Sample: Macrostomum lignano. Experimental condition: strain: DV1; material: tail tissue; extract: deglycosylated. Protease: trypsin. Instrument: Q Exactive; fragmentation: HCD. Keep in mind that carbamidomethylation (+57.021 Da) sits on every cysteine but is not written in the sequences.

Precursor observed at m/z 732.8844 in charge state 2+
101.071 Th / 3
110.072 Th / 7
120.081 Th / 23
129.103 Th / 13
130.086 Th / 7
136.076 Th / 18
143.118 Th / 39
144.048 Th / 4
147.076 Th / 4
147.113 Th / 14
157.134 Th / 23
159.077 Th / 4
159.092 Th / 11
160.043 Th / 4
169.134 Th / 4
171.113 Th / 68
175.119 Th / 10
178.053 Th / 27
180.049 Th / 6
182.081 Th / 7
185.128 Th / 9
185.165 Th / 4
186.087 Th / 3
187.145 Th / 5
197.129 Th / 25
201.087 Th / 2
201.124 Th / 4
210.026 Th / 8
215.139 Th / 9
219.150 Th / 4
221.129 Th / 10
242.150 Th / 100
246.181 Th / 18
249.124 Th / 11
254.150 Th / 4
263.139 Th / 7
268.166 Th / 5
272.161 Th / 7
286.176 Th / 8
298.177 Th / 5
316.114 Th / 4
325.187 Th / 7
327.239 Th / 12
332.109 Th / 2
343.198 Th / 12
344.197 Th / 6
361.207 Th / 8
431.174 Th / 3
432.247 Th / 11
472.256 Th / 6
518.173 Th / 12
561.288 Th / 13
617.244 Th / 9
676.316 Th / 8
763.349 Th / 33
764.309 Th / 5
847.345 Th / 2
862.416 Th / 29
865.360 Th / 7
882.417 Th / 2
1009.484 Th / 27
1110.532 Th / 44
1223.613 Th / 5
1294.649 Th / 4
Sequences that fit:
* GLAITFVSDEADVK (firm)
Modifications: none
Chemical formula: C65H105N15O23
Error: +2.4 ppm
Explained intensity: 72%
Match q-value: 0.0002
Annotation: y(1) = 147.113, y(2) = 246.181, y(3) = 361.207, y(4) = 432.247, y(5) = 561.288, y(6) = 676.316, y(7) = 763.349, y(8) = 862.416, y(9) = 1009.484, y(10) = 1110.532, y(11) = 1223.613, y(12) = 1294.649, b(2) = 171.113, b(3) = 242.150, y(1)-H2O = 129.103, y(1)-NH3 = 130.086, y(3)-H2O = 343.198, a(2) = 143.118, int. LA-CO = 157.134, int. LA = 185.128, int. IT-CO = 187.145, int. IT-H2O = 197.129, int. EA = 201.087, int. IT = 215.139, int. TF-CO = 221.129, int. TF = 249.124, int. AIT-H2O = 268.166, int. AIT = 286.176, int. DEA = 316.114, int. SDE = 332.109, int. VSDE = 431.174, imm F = 120.081